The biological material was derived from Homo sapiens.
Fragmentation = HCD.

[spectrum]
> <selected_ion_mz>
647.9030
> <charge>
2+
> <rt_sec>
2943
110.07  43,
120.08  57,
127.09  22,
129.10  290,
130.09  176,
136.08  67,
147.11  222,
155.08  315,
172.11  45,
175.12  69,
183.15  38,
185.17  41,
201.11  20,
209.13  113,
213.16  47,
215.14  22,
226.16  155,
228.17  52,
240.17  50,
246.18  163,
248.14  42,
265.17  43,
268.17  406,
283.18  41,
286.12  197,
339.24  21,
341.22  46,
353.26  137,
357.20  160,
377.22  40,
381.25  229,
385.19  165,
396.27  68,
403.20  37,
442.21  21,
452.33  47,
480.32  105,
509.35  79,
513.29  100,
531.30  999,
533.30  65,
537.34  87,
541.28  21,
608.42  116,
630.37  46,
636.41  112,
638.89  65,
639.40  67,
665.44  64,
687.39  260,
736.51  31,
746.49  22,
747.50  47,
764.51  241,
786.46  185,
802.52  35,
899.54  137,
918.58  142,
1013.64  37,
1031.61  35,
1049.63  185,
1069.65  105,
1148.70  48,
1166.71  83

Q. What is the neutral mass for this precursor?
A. Take the m/z, subtract 1.00728, multiply what remains by 2, and you get 1293.791 Da.

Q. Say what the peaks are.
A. y1 +K = 147.11, y2 +V = 246.18, y3 +M = 377.22, y5 +PG = 531.30, y6 +V = 630.37, y7 +G = 687.39, y8 +V = 786.46, y9 +L = 899.54, y11 +GL = 1069.65, y12 +P = 1166.71, b2 +KP = 226.16, b3 +G = 283.18, b4 +L = 396.27, b5 +L = 509.35, b6 +V = 608.42, b7 +G = 665.44, b8 +V = 764.51, b10 +PG = 918.58, b11 +M = 1049.63, b12 +V = 1148.70, y1-H2O = 129.10, y1-NH3 = 130.09, y2-H2O = 228.17, b2-NH3 = 209.13, b3-H2O = 265.17, b8-H2O = 746.49, b11-H2O = 1031.61, a8 = 736.51, p-H2O^2 = 638.89, internal PG-CO = 127.09, internal PG = 155.08, internal LV-CO = 185.17, internal LV = 213.16, internal PGL = 268.17, internal PGM = 286.12, internal PGLL = 381.25, internal VPGM = 385.19, internal PGLLV = 480.32, internal PGLLVG = 537.34, p-H2O^2 13C = 639.40

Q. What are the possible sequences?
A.
- KPGLLVGVPGMVK, probability 99%

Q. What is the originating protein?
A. Glutathione hydrolase 7 (GGT7, Q9UJ14), residues 225 to 237.

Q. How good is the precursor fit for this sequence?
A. By calculation the m/z is 647.8994, which means an error of +5.5 ppm.

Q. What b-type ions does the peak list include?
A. b2, b3, b4, b5, b6, b7, b8, b10, b11 and b12.

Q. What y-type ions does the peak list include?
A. y1, y2, y3, y5, y6, y7, y8, y9, y11 and y12.